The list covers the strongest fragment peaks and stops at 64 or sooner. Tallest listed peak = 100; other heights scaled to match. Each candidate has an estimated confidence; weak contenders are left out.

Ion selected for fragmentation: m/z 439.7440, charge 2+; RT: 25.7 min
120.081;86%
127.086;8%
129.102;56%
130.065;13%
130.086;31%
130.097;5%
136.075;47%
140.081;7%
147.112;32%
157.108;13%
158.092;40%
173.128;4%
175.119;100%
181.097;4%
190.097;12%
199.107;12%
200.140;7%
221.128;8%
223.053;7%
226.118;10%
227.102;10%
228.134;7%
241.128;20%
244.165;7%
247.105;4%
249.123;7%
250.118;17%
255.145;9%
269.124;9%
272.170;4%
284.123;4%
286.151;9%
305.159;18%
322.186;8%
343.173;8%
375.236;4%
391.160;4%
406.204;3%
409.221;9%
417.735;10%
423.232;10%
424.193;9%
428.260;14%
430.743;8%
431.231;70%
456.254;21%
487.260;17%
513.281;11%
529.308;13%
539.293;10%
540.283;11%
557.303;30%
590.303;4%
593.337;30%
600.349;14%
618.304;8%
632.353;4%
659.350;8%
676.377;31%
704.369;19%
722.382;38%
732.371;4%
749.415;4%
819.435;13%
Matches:
1. REGLTFR (99%)
Modifications: none; Monoisotopic mass: 877.4770 Da; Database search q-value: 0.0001; From protein: RNA binding motif protein 6 (Rbm6, S4R1W5); Protein positions: 628-634; Precursor neutral mass: 877.473 Da
Fragment ions:
120.081;86% (Imm-F)
127.086;8% (?)
129.102;56% (?)
130.065;13% (?)
130.086;31% (?)
130.097;5% (?)
136.075;47% (?)
140.081;7% (?)
147.112;32% (?)
157.108;13% (y1-H2O)
158.092;40% (y1-NH3)
173.128;4% (?)
175.119;100% (y1)
181.097;4% (?)
190.097;12% (?)
199.107;12% (?)
200.140;7% (?)
221.128;8% (int(TF-CO))
223.053;7% (?)
226.118;10% (?)
227.102;10% (?)
228.134;7% (?)
241.128;20% (?)
244.165;7% (?)
247.105;4% (?)
249.123;7% (int(TF))
250.118;17% (?)
255.145;9% (?)
269.124;9% (b2-NH3)
272.170;4% (?)
284.123;4% (?)
286.151;9% (b2)
305.159;18% (y2-NH3)
322.186;8% (y2)
343.173;8% (b3)
375.236;4% (?)
391.160;4% (?)
406.204;3% (y3-NH3)
409.221;9% (?)
417.735;10% (?)
423.232;10% (y3)
424.193;9% (?)
428.260;14% (a4)
430.743;8% (parent-H2O^2)
431.231;70% (parent-NH3^2)
456.254;21% (b4)
487.260;17% (?)
513.281;11% (?)
529.308;13% (a5)
539.293;10% (b5-H2O)
540.283;11% (b5-NH3)
557.303;30% (b5)
590.303;4% (?)
593.337;30% (y5)
600.349;14% (?)
618.304;8% (?)
632.353;4% (?)
659.350;8% (?)
676.377;31% (a6)
704.369;19% (b6)
722.382;38% (y6)
732.371;4% (?)
749.415;4% (?)
819.435;13% (?)

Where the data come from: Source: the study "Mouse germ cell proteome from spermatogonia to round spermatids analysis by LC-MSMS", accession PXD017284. The sample was taken from Mus musculus. Conditions of this sample: material: male germ cells; fraction: fraction 3. The proteins were cleaved with trypsin. Fragmentation: HCD; instrument: Q Exactive HF.